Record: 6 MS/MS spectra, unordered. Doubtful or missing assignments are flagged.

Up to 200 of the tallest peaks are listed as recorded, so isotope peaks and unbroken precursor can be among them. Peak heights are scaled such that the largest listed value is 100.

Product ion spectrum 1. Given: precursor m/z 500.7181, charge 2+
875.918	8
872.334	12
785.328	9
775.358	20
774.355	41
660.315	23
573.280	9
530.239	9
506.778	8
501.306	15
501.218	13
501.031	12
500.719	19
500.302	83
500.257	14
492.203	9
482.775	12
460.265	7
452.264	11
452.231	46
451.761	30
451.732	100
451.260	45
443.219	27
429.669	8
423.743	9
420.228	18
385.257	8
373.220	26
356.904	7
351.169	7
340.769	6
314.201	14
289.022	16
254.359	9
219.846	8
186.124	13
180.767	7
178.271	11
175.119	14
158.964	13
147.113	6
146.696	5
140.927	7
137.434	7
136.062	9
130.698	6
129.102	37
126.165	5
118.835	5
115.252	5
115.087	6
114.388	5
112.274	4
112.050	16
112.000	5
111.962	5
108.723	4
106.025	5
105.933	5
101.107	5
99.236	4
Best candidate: KNSMS(+79.97)PTR (fairly high, 85%); alternatively KNS(+79.97)MSPTR (very low, 10%)
Localization is not certain.
Modified residues: phosphorylation on S5
Formula: C36H66N13O16PS
Precursor error: +0.8 ppm
Bonds covered: 3 of 7
Peak labels, assuming the first:
a1	101.107
y1	175.119
y3	373.220
b4-H2O	443.219
p-H3PO4++	451.732
p-H3PO4++ iso1	452.231
p-NH3++	492.203
p++	500.719
p++ iso1	501.218
b5-H3PO4	530.239
y5-H3PO4	573.280
y6-H3PO4	660.315
y7-H3PO4	774.355
y7-H3PO4 iso1	775.358
y7	872.334

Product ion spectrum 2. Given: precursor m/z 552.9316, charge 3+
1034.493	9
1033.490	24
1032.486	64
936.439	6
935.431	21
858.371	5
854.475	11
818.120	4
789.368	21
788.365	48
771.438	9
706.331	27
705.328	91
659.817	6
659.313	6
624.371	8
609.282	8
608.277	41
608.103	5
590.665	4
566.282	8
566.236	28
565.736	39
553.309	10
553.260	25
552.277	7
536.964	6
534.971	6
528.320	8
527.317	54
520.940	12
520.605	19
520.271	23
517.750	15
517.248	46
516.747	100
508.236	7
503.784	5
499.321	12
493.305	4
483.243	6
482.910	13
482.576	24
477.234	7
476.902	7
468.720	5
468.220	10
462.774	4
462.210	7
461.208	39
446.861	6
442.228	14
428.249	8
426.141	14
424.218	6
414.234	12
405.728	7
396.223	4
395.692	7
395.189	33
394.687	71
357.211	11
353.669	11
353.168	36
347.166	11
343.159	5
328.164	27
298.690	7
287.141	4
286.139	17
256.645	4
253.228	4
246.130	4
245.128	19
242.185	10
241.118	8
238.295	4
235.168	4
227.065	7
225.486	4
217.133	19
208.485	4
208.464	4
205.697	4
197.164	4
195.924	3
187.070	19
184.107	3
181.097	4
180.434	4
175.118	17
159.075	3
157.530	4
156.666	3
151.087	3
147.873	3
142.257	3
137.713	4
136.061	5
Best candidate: LKDAVPFT(+79.97)PFNGDR (high, 99%)
Modified residues: phosphorylation on T8
Formula: C72H110N19O24P
Precursor error: +1.3 ppm
Bonds covered: 11 of 13
Peak labels:
int(DA-CO)	159.075
y1	175.118
int(DA)	187.070
int(PF-CO)	217.133
b2	242.185
int(PF)	245.128
int(PF) iso1	246.130
int(DAV)	286.139
int(DAV) iso1	287.141
y3	347.166
y6++	353.168
y6++ iso1	353.669
b3	357.211
y7-H3PO4++	394.687
y7-H3PO4++ iso1	395.189
y7-H3PO4++ iso2	395.692
int(KDAV)	414.234
int(PFT(+79.97))	426.141
b4	428.249
y4	461.208
y4 iso1	462.210
b8-NH3++	468.220
b8-NH3++ iso1	468.720
a5	499.321
b9-NH3++	516.747
b9-NH3++ iso1	517.248
b9-NH3++ iso2	517.750
p-H3PO4+++	520.271
p-H3PO4+++ iso1	520.605
p-H3PO4+++ iso2	520.940
b5	527.317
b5 iso1	528.320
y9++	565.736
y9++ iso1	566.236
y10-H3PO4++	566.282
y5	608.277
y5 iso1	609.282
b6	624.371
y12-H3PO4++	659.313
y12-H3PO4++ iso1	659.817
y6	705.328
y6 iso1	706.331
b7	771.438
y7-H3PO4	788.365
y7-H3PO4 iso1	789.368
b8-H3PO4	854.475
b8-NH3	935.431
b8-NH3 iso1	936.439
b9-NH3	1032.486
b9-NH3 iso1	1033.490
b9-NH3 iso2	1034.493

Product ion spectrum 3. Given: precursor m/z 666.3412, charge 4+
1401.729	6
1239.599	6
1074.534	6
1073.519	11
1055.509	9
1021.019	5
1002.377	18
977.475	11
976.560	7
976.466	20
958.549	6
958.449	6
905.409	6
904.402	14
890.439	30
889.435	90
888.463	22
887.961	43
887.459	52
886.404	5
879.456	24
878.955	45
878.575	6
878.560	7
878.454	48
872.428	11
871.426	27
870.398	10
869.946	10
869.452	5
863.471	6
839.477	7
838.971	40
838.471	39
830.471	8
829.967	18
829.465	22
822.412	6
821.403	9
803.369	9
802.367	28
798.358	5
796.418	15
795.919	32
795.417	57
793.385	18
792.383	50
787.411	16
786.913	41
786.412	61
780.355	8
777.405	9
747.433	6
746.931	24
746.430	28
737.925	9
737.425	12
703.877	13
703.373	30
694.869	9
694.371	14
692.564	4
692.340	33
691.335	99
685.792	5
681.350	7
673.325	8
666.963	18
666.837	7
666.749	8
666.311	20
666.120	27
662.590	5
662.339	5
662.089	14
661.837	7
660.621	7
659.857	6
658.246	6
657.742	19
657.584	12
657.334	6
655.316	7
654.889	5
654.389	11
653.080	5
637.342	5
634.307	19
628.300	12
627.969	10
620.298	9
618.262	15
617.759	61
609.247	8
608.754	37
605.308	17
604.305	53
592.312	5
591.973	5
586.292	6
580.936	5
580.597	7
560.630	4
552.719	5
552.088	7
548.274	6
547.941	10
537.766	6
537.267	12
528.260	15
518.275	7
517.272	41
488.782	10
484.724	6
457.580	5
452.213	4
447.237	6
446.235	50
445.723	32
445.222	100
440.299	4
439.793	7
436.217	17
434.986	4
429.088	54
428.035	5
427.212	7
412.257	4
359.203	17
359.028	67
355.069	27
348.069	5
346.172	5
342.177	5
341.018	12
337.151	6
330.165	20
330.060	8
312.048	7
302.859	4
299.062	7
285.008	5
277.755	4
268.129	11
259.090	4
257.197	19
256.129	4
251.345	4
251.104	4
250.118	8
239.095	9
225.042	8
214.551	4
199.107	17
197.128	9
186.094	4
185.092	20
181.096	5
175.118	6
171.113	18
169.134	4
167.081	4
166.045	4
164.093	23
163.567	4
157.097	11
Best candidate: KKPS(+79.97)ITKLPASSSPSPSPTSSASPSR (medium, 70%); alternatively KKPSIT(+79.97)KLPASSSPSPSPTSSASPSR (very low, 25%)
Localization is not certain.
Peak labels, assuming the first:
int(SP-CO)	157.097
int(SP-H2O)	167.081
int(PT-CO)	171.113
y1	175.118
int(PT-H2O)	181.096
int(SP)	185.092
int(SP) iso1	186.094
int(PT)	199.107
int(PAS)	256.129
b2	257.197
y3-NH3	342.177
y7++	346.172
y3	359.203
y9-H2O++	436.217
b8-H3PO4++	439.793
b8-H3PO4++ iso1	440.299
y9++	445.222
y9++ iso1	445.723
y4	446.235
y4 iso1	447.237
b8++	488.782
y5	517.272
y5 iso1	518.275
y11-H2O++	528.260
y11++	537.267
y11++ iso1	537.766
y6-H2O	586.292
b17+++	591.973
b17+++ iso1	592.312
y6	604.305
y6 iso1	605.308
y13-H2O++	620.298
y25++++	634.307
b13-H3PO4++	654.389
b13-H3PO4++ iso1	654.889
b12++	659.857
p-H2O++++	661.837
p-NH3++++	662.089
p-NH3++++ iso1	662.339
p-NH3++++ iso2	662.590
y7-H2O	673.325
y7	691.335
y7 iso1	692.340
b13-H2O++	694.371
b13-H2O++ iso1	694.869
b13++	703.373
b13++ iso1	703.877
b15-H3PO4++	746.430
b15-H3PO4++ iso1	746.931
b15-H3PO4++ iso2	747.433
b15-H2O++	786.412
b15-H2O++ iso1	786.913
b15-H2O++ iso2	787.411
y8	792.383
y8 iso1	793.385
b15++	795.417
b15++ iso1	795.919
b15++ iso2	796.418
b17-H3PO4++	838.471
b17-H3PO4++ iso1	838.971
b17-H3PO4++ iso2	839.477
b7	863.471
y9-H2O	871.426
y9-H2O iso1	872.428
b17-H2O++	878.454
b8-H3PO4	878.575
b17-H2O++ iso1	878.955
b17-H2O++ iso2	879.456
b17++	887.459
b17++ iso1	887.961
b17++ iso2	888.463
y9	889.435
y9 iso1	890.439
y10-H2O	958.449
b8-H2O	958.549
y10	976.466
b8	976.560
y10 iso1	977.475
b20-H2O++	1021.019
y11-H2O	1055.509
y11	1073.519
y11 iso1	1074.534
y13-H2O	1239.599

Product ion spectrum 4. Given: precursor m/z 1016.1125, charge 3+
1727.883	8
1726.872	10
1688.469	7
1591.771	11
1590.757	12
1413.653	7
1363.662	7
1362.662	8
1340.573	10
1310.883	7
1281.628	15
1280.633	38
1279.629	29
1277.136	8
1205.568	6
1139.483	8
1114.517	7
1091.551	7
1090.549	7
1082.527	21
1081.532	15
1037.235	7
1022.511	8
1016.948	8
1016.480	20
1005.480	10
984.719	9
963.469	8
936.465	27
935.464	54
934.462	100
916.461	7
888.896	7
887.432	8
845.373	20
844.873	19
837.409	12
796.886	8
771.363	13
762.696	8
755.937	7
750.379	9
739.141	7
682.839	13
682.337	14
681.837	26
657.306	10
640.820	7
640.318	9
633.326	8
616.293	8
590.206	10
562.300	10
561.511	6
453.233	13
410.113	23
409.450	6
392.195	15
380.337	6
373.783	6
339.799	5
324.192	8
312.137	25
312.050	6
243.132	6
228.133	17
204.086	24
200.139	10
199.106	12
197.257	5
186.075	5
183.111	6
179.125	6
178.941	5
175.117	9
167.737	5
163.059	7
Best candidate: unknown

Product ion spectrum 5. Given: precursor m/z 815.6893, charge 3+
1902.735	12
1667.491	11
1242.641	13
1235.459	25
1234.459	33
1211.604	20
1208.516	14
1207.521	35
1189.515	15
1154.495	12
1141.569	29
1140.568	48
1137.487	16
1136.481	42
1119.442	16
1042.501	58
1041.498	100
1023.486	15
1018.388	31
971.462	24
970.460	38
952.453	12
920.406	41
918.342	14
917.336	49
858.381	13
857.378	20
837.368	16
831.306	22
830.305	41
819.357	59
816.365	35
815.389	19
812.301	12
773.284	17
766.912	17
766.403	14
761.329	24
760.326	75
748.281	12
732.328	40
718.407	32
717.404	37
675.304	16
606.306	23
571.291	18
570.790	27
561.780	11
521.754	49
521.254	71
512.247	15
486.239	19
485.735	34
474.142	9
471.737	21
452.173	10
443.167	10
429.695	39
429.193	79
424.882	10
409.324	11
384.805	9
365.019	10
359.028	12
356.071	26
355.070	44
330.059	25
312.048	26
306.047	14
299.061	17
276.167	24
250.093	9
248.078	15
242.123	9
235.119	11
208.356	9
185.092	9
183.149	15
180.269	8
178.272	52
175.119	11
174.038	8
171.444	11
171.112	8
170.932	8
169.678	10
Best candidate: HPEPSPDPIAVADTTSGSDQS(+79.97)TR (fairly high, 95%)
Modified residues: phosphorylation on S21
Formula: C97H154N29O43P
Precursor error: -1.3 ppm
Bonds covered: 15 of 22
Peak labels:
int(AV)	171.112
y1	175.119
int(PS)	185.092
b2	235.119
y2	276.167
b8++	429.193
b8++ iso1	429.695
y3	443.167
b9++	485.735
b9++ iso1	486.239
b10-H2O++	512.247
b10++	521.254
b10++ iso1	521.754
b11-H2O++	561.780
b11++	570.790
b11++ iso1	571.291
b12++	606.306
y6-H3PO4	675.304
y7-H3PO4	732.328
b7	760.326
b7 iso1	761.329
y6	773.284
y7-H2O	812.301
y8-H3PO4	819.357
y7	830.305
y7 iso1	831.306
b8	857.378
b8 iso1	858.381
y8	917.336
y8 iso1	918.342
y9-H3PO4	920.406
b9-H2O	952.453
b9	970.460
b9 iso1	971.462
y9	1018.388
b10-H2O	1023.486
b10	1041.498
b10 iso1	1042.501
y11-H3PO4	1136.481
y11-H3PO4 iso1	1137.487
b11	1140.568
b11 iso1	1141.569
y22++	1154.495
y12-H3PO4	1207.521
y12-H3PO4 iso1	1208.516
b12	1211.604
y11	1234.459
y11 iso1	1235.459

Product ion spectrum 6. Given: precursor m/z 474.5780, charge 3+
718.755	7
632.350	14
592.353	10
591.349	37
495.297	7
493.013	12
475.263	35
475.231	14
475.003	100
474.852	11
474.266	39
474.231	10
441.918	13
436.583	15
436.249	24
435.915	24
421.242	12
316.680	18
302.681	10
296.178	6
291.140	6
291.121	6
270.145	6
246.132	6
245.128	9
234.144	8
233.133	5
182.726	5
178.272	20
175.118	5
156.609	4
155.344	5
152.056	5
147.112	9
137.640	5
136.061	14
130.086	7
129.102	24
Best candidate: S(+79.97)SIKPHTPFISK (low, 50%); alternatively SS(+79.97)IKPHTPFISK (low, 40%); alternatively SSIKPHT(+79.97)PFISK (very low, 10%)
Localization is not certain.
Peak labels, assuming the first:
y1-H2O	129.102
y1-NH3	130.086
y1	147.112
y2	234.144
b3-H3PO4	270.145
y5++	296.178
b6-H3PO4++	316.680
p-H3PO4+++	441.918
b5-H3PO4	495.297
y5	591.349
y5 iso1	592.353
b6-H3PO4	632.350

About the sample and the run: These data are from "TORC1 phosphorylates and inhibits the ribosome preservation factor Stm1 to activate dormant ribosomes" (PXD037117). Species in the dataset: Saccharomyces cerevisiae and Homo sapiens. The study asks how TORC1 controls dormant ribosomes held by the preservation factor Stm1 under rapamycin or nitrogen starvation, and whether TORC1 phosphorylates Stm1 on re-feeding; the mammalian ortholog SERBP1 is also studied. The peptides were measured on Orbitrap Fusion Lumos.